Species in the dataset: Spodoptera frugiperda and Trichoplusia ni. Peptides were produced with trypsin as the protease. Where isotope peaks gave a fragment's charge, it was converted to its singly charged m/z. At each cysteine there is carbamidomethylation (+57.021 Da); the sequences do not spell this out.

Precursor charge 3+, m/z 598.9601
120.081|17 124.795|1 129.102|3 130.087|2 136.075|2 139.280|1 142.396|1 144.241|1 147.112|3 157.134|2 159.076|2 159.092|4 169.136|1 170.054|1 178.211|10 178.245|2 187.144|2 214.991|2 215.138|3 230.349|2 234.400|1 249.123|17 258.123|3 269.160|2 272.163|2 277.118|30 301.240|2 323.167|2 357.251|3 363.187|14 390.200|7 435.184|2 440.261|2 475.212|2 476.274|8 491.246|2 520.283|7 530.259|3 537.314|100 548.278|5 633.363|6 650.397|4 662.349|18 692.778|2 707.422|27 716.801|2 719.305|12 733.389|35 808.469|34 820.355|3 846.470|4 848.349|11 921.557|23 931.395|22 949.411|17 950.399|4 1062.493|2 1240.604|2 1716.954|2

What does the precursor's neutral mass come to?
Applying (m/z − 1.00728) × 3 yields 1793.858 Da.

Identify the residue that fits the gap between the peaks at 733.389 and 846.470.
The peaks are 113.081 apart, matching leucine or isoleucine (L/I) with residue mass 113.084.

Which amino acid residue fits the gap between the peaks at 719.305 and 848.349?
Here the gap is 129.044, a match for glutamate (E) with its residue mass of 129.043.

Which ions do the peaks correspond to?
[(147.112, "y(1) +K"), (363.187, "y(3) +SE"), (476.274, "y(4) +I"), (662.349, "y(5) +W"), (733.389, "y(6) +A"), (846.470, "y(7) +I"), (719.305, "b(6)"), (848.349, "b(7) +E"), (949.411, "b(8) +T"), (475.212, "b(8)++"), (1062.493, "b(9) +I"), (129.102, "y(1)-H2O"), (130.087, "y(1)-NH3"), (323.167, "y(5)-NH3++"), (258.123, "b(4)-H2O++"), (931.395, "b(8)-H2O"), (820.355, "a(7)"), (120.081, "F immonium"), (159.092, "W immonium")]

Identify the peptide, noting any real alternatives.
FNRDADETIAWISEK
P(correct): 0.99

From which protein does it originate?
Spectrin alpha chain isoform X1 (LOC118262349, A0A9R0DVP7, Spodoptera frugiperda), residues 264 to 278 (shared; other genes: 1).

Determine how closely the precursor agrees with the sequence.
Using the theoretical m/z of 598.9601, one obtains an error of 0.0 ppm.

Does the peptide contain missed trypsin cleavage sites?
Missed cleavage count: 1; located after R3.